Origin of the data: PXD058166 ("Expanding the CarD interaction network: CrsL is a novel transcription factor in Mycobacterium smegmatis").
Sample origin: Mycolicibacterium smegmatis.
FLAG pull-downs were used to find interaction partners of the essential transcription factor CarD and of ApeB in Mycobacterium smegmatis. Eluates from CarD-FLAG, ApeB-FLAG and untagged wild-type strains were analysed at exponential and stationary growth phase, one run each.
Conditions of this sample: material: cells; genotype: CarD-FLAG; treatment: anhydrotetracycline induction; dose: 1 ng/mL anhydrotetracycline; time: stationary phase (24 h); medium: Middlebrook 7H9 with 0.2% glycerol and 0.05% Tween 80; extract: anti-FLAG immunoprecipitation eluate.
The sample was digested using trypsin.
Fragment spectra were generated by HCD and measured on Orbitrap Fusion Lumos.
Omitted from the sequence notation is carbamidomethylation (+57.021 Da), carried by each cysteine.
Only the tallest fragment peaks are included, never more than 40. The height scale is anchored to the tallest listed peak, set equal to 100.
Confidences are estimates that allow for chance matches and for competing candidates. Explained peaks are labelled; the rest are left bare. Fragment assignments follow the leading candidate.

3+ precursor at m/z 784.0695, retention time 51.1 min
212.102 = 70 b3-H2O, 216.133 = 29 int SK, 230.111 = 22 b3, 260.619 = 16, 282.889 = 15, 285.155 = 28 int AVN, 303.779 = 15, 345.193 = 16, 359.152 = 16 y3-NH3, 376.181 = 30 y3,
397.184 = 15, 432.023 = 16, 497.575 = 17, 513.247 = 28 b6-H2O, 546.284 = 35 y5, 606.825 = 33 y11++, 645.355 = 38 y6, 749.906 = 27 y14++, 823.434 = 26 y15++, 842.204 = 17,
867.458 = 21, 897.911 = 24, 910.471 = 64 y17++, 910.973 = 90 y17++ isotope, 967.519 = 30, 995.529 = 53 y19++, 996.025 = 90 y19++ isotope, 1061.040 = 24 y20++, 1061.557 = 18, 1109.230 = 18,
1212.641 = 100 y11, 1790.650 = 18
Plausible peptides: {"GTAMGLSSFASKPIEEVVAVNDK": "probable, 90%"}
Modified residues: none
Formula: C102H168N26O35S
Monoisotopic mass: 2349.1886 Da
Intensity explained: 76%
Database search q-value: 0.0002
Stretches of unproven order: G1-A3, G5-L6, A10-K12, P13-V17, A19-V20, N21-K23